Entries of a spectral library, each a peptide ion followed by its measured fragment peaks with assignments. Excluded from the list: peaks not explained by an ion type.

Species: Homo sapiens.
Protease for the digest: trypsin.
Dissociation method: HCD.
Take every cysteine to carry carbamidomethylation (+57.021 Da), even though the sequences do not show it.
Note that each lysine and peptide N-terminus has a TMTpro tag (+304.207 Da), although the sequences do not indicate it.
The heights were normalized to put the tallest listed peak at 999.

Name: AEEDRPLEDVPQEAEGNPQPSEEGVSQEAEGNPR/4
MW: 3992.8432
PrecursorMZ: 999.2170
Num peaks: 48
157.097 85 GV internal
167.081 156 PS-18 internal
175.119 131 y1
185.092 128 PS internal
198.123 154 PQ-28 internal
199.071 81 SE-18 internal
201.087 91 EA internal
217.081 86 SE internal
226.118 659 PQ internal
245.077 93 ED internal
255.145 165 y2-17
272.171 301 y2
355.160 142 PQE internal
426.198 87 PQEA internal
443.176 103 PSEE internal
443.235 298 y4
572.277 127 y5
634.335 271 b3
643.314 258 y6
680.337 687 b9^2
729.871 624 b10^2
749.363 133 b4
772.357 168 y7
793.355 178 y15^2
793.856 216 y15^2 13C
842.426 257 b12^2
900.415 120 y8
905.917 81 y17^2
906.952 214 b13^2
907.451 415 b13^2 13C
942.467 174 b14^2
987.445 613 y9
1006.988 168 b15^2
1007.489 288 b15^2 13C
1035.500 154 b16^2
1036.001 239 b16^2 13C
1084.010 83 b17-17^2
1084.507 129 b17-17^2 13C
1092.519 500 b17^2
1093.020 999 b17^2 13C
1143.536 290 y11
1205.075 121 b19^2
1205.575 320 b19^2 13C
1272.579 176 y12
1359.665 215 b9
1458.734 167 b10
1585.704 769 y15
1586.707 838 y15 13C
Estimated confidence: 99%

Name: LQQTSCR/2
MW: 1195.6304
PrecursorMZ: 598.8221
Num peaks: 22
158.092 330 y1-17
175.119 999 y1
305.213 231 intact tag
318.123 369 y2-17
335.149 124 y2
390.302 185 a1
405.154 180 y3-17
418.297 461 b1
422.180 155 y3
506.201 103 y4-17
523.227 124 y4
546.356 424 b2
589.816 82 parent-18^2
590.310 80 parent-17^2
634.259 94 y5-17
651.285 150 y5
674.413 223 b3
762.317 87 y6-17
775.460 177 b4
779.344 358 y6
844.482 94 b5-18
862.492 104 b5
Estimated confidence: 99%

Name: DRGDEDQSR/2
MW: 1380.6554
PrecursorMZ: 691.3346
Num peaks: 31
158.092 115 y1-17
175.119 361 y1
245.124 48 y2-17
262.150 64 y2
372.198 98 y3-18
373.182 69 y3-17
390.209 666 y3
420.240 120 b1
481.716 206 y8^2
488.207 33 y4-17
496.732 128 b6^2
505.235 123 y4
576.341 45 b2
604.279 38 b8^2
616.267 66 y5-18
634.277 360 y5
682.328 563 parent-18^2
682.820 999 parent-17^2
731.362 81 b4-17
748.388 288 b4
788.315 32 y7-18
806.324 173 y7
849.436 47 a5
877.430 78 b5
945.397 70 y8-17
962.424 74 y8
975.430 94 b6-17
992.457 579 b6
1120.516 33 b7
1179.557 63 a8
1207.542 45 b8
Estimated confidence: 99%

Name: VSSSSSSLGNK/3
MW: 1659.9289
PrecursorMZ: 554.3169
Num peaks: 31
147.076 47 SS-28 internal
157.060 161 SS-18 internal
173.128 142 SL-28 internal
175.071 45 SS internal
201.123 38 SL internal
305.213 280 intact tag
376.286 69 a1
404.282 351 b1
451.318 443 y1
473.303 79 b2-18
491.313 249 b2
548.335 56 y2-17
550.351 43 a3
560.334 238 b3-18
565.361 346 y2
578.345 304 b3
605.356 160 y3-17
622.383 999 y3
637.382 66 a4
647.367 280 b4-18
665.377 357 b4
724.413 49 a5
734.398 159 b5-18
735.466 94 y4
752.407 194 b5
821.430 242 b6-18
822.499 43 y5
839.441 133 b6
898.478 66 a7
908.462 444 b7-18
926.472 228 b7
Estimated confidence: 99%